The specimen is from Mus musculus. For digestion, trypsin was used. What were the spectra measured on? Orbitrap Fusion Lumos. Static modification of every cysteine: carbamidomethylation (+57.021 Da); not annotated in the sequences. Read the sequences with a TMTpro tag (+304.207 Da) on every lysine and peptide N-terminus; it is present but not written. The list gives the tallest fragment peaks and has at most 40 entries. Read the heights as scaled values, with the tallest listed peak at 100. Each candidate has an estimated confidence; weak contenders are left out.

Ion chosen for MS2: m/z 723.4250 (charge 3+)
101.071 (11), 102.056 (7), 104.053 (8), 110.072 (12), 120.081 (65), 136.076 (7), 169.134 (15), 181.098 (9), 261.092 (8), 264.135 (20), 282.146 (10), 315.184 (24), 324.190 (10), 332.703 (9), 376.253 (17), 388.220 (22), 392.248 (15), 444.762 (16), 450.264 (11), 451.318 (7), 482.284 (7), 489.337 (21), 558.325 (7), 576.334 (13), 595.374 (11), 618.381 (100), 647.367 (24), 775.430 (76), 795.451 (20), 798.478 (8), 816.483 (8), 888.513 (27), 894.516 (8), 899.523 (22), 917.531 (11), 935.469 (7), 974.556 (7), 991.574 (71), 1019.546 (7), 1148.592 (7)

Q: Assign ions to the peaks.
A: 102.06 = immonium E | 110.07 = immonium H | 120.08 = immonium F | 376.25 = b1 | 482.28 = y4 | 489.34 = b2 | 595.37 = y5 | 618.38 = b3 | 795.45 = y7 | 798.48 = b5-H2O | 816.48 = b5 | 894.52 = y8 | 899.52 = b6-H2O | 917.53 = b6 | 991.57 = y9

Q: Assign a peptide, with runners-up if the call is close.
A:
  ALEPTTFLPVAELHGLR	secure

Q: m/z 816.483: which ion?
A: mz=816.483; ion=b5; description=the first 5 residues (ALEPT), charge 1+

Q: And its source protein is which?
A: Genetic suppressor element 1 (Gse1, Q3U3C9), residues 402 to 418.